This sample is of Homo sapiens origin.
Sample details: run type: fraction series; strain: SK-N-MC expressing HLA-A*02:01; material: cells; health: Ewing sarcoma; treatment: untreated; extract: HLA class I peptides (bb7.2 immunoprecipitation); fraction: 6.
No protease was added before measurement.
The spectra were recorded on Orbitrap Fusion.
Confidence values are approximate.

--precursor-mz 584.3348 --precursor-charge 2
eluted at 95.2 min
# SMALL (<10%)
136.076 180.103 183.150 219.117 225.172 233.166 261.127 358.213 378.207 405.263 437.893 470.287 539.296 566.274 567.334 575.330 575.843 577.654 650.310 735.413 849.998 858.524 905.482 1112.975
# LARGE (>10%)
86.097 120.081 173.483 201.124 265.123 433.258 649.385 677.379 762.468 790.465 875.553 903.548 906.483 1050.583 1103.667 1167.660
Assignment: RIYPFLLM[Oxidation]V
Assignment confidence: 0.99
PTMs: oxidation on M8
Calculated mass: 1166.6522 Da
Share of listed intensity explained: 80%
Bond coverage: 5 of 8
Protein match: E3 ubiquitin-protein ligase MARCHF6 (MARCHF6, O60337)
Species: Homo sapiens
Order not shown by the fragments: R1-Y3, P4-F5
Assignments:
y2+	265.12
y3+	378.21
y6+	735.41
b3+	433.26
b5+	677.38
b6+	790.47
b7+	903.55
b8+	1050.58
y2-CH4SO+	201.12
a3+	405.26
a5+	649.39
a6+	762.47
a7+	875.55
parent-H2O++	575.33
parent+	1167.66
int(YP)	261.13
int(PFL)	358.21
immonium L/I	86.10
immonium F	120.08
immonium Y	136.08